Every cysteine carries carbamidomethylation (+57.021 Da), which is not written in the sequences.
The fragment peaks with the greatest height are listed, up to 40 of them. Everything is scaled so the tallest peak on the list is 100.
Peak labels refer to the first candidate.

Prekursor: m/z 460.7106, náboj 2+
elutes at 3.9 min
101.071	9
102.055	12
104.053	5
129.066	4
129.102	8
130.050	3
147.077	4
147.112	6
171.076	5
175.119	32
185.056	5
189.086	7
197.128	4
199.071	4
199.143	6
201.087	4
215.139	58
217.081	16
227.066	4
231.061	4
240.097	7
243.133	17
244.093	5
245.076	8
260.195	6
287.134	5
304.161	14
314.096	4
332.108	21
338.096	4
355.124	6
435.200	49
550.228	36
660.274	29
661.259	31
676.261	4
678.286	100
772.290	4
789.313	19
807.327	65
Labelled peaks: 175.119 [y1 +R], 304.161 [y2 +E], 435.200 [y3 +M], 550.228 [y4 +D], 678.286 [y5 +Q], 807.327 [y6 +E], 243.133 [b2 +LE], 287.134 [y2-NH3], 660.274 [y5-H2O], 661.259 [y5-NH3], 789.313 [y6-H2O], 215.139 [a2], 244.093 [int(QD)], 101.071 [Q immonium], 102.055 [E immonium], 104.053 [M immonium]
Possible identities:
1. LEQDMER, probability 0.99
Modifications: none

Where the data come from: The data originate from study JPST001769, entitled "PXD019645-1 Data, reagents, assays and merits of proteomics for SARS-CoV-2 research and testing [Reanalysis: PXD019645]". The proteins underwent trypsin digestion. Run on Orbitrap Fusion Lumos.